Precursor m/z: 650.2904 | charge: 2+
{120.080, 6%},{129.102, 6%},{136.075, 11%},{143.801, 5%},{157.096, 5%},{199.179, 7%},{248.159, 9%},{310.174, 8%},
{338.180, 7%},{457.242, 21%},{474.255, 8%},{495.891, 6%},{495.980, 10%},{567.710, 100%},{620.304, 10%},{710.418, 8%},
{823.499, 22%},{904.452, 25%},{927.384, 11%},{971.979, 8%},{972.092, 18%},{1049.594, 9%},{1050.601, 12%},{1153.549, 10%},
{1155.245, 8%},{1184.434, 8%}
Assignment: M(ox)TM(ox)GNIYFYK
Confidence: strong
Chemical formula: C59H86N12O17S2; Theoretical neutral mass: 1298.5675 Da; Share of listed intensity explained: 24%; From protein: Intraflagellar transport protein 88 (SS50377_13051, V6LRK5); Residues: 157-166; Measured neutral mass: 1298.566 Da
Labelled peaks:
mz,ion
120.08,imm. F
129.10,y1-18
136.08,imm. Y
310.17,y2
457.24,y3
620.30,y4
904.45,y7
Likely co-fragmented peptide: TRPEILLPETK (2+, m/z 648.88): y2 248.16, y4 474.26, b6 710.42, b7 823.50, b9 1049.59

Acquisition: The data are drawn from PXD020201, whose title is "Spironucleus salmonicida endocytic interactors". The sample is from Spironucleus salmonicida. Sample conditions: extract: native anti-HA co-immunoprecipitation eluate. Cleaved with trypsin. What were the spectra measured on? Orbitrap Fusion Lumos.